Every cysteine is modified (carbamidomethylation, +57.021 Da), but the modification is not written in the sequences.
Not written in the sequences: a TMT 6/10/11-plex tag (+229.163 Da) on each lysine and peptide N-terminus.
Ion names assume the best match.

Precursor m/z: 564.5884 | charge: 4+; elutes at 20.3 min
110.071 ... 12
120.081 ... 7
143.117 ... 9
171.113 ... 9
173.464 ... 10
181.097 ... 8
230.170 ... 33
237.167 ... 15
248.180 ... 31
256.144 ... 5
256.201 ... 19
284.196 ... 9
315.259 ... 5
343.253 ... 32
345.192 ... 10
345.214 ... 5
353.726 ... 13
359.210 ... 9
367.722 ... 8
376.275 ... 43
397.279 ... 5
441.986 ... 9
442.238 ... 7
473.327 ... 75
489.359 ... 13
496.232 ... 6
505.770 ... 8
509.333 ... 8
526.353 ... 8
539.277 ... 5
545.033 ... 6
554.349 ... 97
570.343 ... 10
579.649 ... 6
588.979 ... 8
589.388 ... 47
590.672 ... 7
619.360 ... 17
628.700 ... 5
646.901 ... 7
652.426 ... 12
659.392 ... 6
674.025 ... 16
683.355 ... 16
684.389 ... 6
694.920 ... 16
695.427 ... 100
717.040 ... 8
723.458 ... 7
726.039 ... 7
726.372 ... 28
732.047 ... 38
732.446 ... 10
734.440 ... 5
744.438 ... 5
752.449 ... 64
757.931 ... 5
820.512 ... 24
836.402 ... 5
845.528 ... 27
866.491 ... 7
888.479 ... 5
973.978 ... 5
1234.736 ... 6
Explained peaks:
mz,ion
695.427,y8^2
554.349,b3
752.449,b5
589.388,y6^2
376.275,y1
230.170,cleaved tag
343.253,b1
820.512,y5
489.359,y2
652.426,y3
570.343,int. PDK
526.353,a3
646.901,y7^2
723.458,y4
866.491,b6
684.389,int. NPDK
734.440,b5-18
315.259,a1
Sequence: IPNPTNPDKPAYLK
Assignment confidence: high, 99%
Runners-up: nothing close
Chemical formula: C96[13C]12H174N21[15N]3O27; Calculated mass: 2254.3294 Da; Matched intensity: 48%; Bonds covered: 11 of 13; Order taken from the database: P2-N3, P4-T5

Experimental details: Source species: Thermochaetoides thermophila. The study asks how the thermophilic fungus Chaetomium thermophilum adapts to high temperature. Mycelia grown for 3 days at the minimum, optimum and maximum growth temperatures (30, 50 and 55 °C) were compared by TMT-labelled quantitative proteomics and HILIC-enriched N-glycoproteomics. Experimental condition: strain: CGMCC 3.17990; material: mycelium; medium: CCM medium; time: 3 days growth; temperature: 30, 50 and 55 °C mixed in one TMT set; fraction: 2. The digesting enzyme was trypsin. The instrument in this experiment was Q Exactive Plus; ions were fragmented by HCD.